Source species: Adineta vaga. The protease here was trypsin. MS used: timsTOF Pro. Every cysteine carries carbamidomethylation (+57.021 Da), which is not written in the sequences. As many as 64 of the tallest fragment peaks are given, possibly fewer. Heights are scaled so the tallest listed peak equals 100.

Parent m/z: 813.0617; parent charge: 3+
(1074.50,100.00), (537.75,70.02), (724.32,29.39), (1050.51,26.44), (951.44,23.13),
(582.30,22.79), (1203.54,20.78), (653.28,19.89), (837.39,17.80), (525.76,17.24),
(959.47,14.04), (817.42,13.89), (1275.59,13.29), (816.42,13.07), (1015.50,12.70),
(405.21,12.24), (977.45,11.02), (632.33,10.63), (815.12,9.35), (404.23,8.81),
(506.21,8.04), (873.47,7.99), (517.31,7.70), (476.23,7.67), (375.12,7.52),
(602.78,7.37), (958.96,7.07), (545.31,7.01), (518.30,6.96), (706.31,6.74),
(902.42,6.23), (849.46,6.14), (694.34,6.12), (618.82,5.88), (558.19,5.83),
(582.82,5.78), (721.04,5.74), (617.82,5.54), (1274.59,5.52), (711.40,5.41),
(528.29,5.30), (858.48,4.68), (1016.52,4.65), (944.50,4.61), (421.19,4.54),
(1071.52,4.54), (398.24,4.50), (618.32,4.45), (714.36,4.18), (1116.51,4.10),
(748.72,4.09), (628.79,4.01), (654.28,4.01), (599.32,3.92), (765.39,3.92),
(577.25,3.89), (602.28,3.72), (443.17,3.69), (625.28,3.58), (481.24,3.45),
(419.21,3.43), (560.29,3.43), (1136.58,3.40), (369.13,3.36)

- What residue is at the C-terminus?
  Arginine, i.e. R.

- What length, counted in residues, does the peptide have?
  It contains 21 residues.

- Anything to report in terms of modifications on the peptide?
  No reportable modification.

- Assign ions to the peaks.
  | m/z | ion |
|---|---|
| 1074.50 | y9 |
| 537.75 | y9++ |
| 724.32 | b6 |
| 1050.51 | b9 |
| 951.44 | b8 |
| 1203.54 | y10 |
| 653.28 | b5 |
| 837.39 | b7 |
| 817.42 | y7 |
| 977.45 | y8 |
| 632.33 | y5 |
| 404.23 | y3 |
| 506.21 | b4 |
| 375.12 | b3-H2O |
| 706.31 | b6-H2O |
| 694.34 | y12++ |
| 1274.59 | y11 |
| 421.19 | internal CLF |
| 628.79 | y11-H2O++ |
| 602.28 | y10++ |
| 625.28 | a5 |

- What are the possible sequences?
  MTCLFAINVLAEPCGQEVTQR
How sure: 99%

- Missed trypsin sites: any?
  No missed cleavages.